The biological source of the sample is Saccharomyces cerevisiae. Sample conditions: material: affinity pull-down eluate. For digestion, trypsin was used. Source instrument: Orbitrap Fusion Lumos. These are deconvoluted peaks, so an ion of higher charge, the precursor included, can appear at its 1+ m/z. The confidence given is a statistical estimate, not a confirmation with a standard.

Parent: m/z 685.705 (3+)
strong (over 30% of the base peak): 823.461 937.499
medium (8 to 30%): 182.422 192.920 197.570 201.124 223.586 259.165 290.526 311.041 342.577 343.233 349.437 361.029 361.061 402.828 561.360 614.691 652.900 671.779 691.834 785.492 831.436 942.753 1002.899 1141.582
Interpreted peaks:
y(5): 561.360
y(7): 823.461
y(8): 937.499
b(2): 201.124
y(3)-18: 343.233
Hits: {"VTGISFITDALNDFSLTLK": 0.60, "something unlisted": 0.40}
Measured neutral mass: 2054.093 Da